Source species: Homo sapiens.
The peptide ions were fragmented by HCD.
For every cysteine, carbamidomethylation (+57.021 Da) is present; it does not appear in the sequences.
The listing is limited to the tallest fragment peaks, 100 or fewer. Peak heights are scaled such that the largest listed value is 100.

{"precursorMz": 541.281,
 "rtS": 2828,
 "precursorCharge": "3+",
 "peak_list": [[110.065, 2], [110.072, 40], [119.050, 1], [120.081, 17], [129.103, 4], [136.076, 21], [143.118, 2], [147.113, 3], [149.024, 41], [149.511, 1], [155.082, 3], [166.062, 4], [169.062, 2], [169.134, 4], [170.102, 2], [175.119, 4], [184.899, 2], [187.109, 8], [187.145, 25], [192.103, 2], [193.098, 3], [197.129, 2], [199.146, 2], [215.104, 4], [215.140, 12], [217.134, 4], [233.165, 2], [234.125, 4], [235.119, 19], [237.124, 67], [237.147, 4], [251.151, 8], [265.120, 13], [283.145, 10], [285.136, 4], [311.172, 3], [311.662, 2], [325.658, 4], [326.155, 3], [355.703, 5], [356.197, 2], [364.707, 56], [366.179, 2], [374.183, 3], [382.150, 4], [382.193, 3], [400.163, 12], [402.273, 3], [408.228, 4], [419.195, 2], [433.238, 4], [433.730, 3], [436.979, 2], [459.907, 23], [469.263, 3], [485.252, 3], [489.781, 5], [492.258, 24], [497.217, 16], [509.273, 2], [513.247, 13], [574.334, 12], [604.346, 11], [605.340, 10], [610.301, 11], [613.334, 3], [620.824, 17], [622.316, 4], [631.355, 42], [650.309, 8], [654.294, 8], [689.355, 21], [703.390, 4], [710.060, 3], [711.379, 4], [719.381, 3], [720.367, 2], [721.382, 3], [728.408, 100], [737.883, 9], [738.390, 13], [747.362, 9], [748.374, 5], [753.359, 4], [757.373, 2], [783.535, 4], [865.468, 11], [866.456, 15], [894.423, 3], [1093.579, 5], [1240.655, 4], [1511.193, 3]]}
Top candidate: FPHFDLHPGSAQLR, very strong, 99%
Modified residues: none | Monoisotopic mass: 1620.8161 Da | Intensity explained: 58% | Protein's organism: Homo sapiens | Measured neutral mass: 1620.821 Da
Assigned peaks: 175.119 y1 | 574.334 y5 | 631.355 y6 | 728.408 y7 | 364.707 y7++ | 865.468 y8 | 433.238 y8++ | 489.781 y9++ | 1093.579 y10 | 1240.655 y11 | 620.824 y11++ | 689.355 y12++ | 459.907 y12+++ | 737.883 y13++ | 492.258 y13+++ | 382.193 b3 | 757.373 b6 | 894.423 b7 | 711.379 y7-NH3 | 355.703 y7-H2O++ | 356.197 y7-NH3++ | 217.134 a2 | 155.082 internal PG | 235.119 internal PH | 251.151 internal LH | 285.136 internal HF | 366.179 internal DLH | 400.163 internal HFD | 497.217 internal PHFD | 513.247 internal HFDL | 610.301 internal PHFDL | 747.362 internal PHFDLH | 110.072 H immonium | 120.081 F immonium | 738.390 y13++ iso1